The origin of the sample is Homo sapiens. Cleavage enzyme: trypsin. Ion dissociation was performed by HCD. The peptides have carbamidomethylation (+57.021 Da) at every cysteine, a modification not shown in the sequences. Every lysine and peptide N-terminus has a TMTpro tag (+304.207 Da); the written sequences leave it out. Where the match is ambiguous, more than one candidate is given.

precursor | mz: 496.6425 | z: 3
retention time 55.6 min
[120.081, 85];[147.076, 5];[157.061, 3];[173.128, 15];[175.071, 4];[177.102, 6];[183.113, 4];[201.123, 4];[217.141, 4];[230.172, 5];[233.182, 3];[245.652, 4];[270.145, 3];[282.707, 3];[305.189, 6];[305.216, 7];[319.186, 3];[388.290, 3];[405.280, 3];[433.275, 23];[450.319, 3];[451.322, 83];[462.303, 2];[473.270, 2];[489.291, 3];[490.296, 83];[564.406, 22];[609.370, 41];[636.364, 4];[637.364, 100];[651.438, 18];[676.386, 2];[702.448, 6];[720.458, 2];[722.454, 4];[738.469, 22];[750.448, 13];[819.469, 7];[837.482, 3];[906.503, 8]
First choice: QGFISSLK
Confidence in the match: 0.99
PTMs: only the fixed ones; Calculated mass: 1486.9005 Da; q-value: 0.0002; Protein: SEC23-interacting protein (SEC23IP, Q9Y6Y8); Taxon: Homo sapiens
Peak assignments:
120.081 → F immonium
147.076 → SS-CO internal
157.061 → SS-H2O internal
173.128 → IS-CO internal
175.071 → SS internal
183.113 → IS-H2O internal
201.123 → IS internal
282.707 → y2²⁺
305.216 → tag ion
405.280 → a1
433.275 → b1
451.322 → y1
462.303 → a2
473.270 → b2-NH3
490.296 → b2
564.406 → y2
609.370 → a3
637.364 → b3
651.438 → y3
720.458 → y4-H2O
722.454 → a4
738.469 → y4
750.448 → b4
819.469 → b5-H2O
837.482 → b5
906.503 → b6-H2O